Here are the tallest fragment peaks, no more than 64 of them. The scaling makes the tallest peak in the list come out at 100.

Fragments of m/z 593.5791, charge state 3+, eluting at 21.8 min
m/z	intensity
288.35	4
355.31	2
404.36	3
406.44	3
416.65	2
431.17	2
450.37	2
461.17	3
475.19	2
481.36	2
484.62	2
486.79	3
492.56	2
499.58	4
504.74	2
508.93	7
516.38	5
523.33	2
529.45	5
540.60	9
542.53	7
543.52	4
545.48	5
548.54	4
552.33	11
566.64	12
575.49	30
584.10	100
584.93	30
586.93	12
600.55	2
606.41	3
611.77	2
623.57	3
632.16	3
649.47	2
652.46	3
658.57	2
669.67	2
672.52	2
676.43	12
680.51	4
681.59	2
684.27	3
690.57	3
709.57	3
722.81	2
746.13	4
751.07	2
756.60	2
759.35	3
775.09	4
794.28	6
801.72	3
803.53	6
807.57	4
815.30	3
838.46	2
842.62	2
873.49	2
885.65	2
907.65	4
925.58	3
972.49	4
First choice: HC[Carbamidomethyl]QSEESNMC[Carbamidomethyl]DLLR, probable, 90%
Molecular formula: C68H111N23O27S3 | Precursor error: -1.5 ppm | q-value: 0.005 | Residues the ladder does not order: H1-N8, D11-L12, L13-R14
Interpreted peaks:
288.35 y2
516.38 y4
676.43 y5
807.57 y6
972.49 b8
486.79 b8++
552.33 b9++

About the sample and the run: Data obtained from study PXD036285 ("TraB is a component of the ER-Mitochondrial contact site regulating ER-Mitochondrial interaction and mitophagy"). Organism of origin: Arabidopsis thaliana. The sample: material: cell suspension culture; strain: PSB-D. Protein cleavage by trypsin. The data come from LTQ Orbitrap Velos. MS2 resolution: low (0.5 m/z tolerance).